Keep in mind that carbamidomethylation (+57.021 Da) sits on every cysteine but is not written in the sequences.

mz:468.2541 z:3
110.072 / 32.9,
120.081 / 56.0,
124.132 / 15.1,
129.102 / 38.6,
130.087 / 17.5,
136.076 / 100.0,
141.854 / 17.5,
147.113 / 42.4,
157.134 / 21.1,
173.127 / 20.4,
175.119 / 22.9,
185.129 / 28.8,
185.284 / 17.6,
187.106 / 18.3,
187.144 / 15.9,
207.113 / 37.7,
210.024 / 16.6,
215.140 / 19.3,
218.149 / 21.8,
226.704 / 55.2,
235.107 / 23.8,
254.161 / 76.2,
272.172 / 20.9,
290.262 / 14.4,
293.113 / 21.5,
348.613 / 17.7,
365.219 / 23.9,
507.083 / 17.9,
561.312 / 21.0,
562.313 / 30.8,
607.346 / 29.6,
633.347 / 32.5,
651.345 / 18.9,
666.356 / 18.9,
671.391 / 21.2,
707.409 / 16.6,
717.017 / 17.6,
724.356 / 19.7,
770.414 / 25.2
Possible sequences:
1. RPPPNAYELFAK (prob. 99%)
Modified residues: none
Formula: C66H99N17O17
Monoisotopic mass: 1401.7405 Da
Precursor mass error: -0.0 ppm
Bonds covered: 7 of 11
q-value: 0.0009
Protein: Protein arginine N-methyltransferase 5 (PRMT5, O14744)
Protein positions: 291-302
Measured neutral mass: 1401.740 Da
Specificity: one end was not made by the enzyme
Order taken from the database: R1-P2, P3-N5, E8-L9
Annotated peaks:
| m/z | ion |
|---|---|
| 136.076 | imm(Y) |
| 254.161 | b2 |
| 120.081 | imm(F) |
| 147.113 | y1 |
| 129.102 | y1-H2O |
| 207.113 | int(AY-CO) |
| 633.347 | b6 |
| 562.313 | b5 |
| 607.346 | y5 |
| 770.414 | y6 |
| 365.219 | y3 |
| 235.107 | int(AY) |
| 218.149 | y2 |
| 293.113 | int(YE) |
| 130.087 | y1-NH3 |

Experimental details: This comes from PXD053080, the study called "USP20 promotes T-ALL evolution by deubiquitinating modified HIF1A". Organism(s): Homo sapiens. Sample details: material: cell lysate immunoprecipitate; genotype: USP20-Flag overexpression; treatment: anti-Flag (USP20-Flag) pull-down. The proteins were cleaved with trypsin. Spectra were acquired on Orbitrap Exploris 480. Processing: isotope clusters collapsed and converted to charge 1; other peaks left as measured.